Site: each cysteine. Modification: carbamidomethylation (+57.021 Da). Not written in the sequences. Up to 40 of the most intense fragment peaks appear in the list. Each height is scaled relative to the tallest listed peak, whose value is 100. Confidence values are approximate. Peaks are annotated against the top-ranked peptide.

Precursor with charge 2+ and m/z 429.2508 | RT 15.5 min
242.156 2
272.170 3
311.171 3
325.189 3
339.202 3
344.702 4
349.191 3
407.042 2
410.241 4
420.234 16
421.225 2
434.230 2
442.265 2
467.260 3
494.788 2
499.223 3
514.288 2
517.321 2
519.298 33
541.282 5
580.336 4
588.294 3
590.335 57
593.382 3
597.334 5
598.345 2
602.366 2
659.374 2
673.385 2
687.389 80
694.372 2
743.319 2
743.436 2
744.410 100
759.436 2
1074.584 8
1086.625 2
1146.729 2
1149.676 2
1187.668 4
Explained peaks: 349.191 y3; 420.234 y4; 519.298 y5; 590.335 y6; 687.389 y7; 744.410 y8; 339.202 b4; 325.189 int GPAV; 410.241 int PAVAA; 541.282 int PAVAAM
Potential peptides:
- LGPAVAAMK, probability 0.99
Calculated mass: 856.4841 Da; Precursor mass error: +3.5 ppm; Termini: one end was not made by the enzyme; Residues whose order the peaks leave open: A7-K9

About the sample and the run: Sample species: Phytophthora nicotianae. enzyme=trypsin. Acquisition instrument: timsTOF Pro.